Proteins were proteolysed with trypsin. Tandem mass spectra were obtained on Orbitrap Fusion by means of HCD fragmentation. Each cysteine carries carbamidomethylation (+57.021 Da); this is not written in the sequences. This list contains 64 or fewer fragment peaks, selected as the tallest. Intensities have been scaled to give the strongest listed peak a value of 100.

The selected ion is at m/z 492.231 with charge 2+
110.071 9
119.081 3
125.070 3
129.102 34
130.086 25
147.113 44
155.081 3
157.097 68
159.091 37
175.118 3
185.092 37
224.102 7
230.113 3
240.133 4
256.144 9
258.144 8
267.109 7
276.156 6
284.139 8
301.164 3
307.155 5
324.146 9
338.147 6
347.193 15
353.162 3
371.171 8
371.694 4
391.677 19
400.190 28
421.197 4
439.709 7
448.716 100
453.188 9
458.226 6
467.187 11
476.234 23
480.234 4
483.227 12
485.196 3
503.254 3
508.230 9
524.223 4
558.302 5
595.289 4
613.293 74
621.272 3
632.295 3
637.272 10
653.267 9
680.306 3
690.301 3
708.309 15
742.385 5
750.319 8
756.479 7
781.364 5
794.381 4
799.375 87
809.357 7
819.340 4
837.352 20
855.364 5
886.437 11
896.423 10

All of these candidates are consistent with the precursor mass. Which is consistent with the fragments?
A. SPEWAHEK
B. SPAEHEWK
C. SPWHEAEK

Result: C, SPWHEAEK. The b and y ion matches total 9 for A, 7 for B and 15 for C.

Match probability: 99%
Annotated peaks: H immonium = 110.071, y1-18 = 129.102, y1-17 = 130.086, y1 = 147.113, a2 = 157.097, W immonium = 159.091, b2 = 185.092, int. PW-28 = 256.144, y2-18 = 258.144, int. HE = 267.109, y2 = 276.156, int. PW = 284.139, int. WH = 324.146, int. HEA = 338.147, y3 = 347.193, b3-18 = 353.162, b3 = 371.171, y6-17^2+ = 391.677, y6^2+ = 400.190, int. PWH = 421.197, y7-18^2+ = 439.709, y7^2+ = 448.716, int. WHE = 453.188, y4-18 = 458.226, int. HEAE = 467.187, y4 = 476.234, a4 = 480.234, parent-18^2+ = 483.227, b4 = 508.230, int. WHEA = 524.223, y5-18 = 595.289, y5 = 613.293, b5 = 637.272, b6-18 = 690.301, b6 = 708.309, int. PWHEAE = 750.319, y6-18 = 781.364, y6 = 799.375, a7 = 809.357, b7-18 = 819.340, b7 = 837.352, y7 = 896.423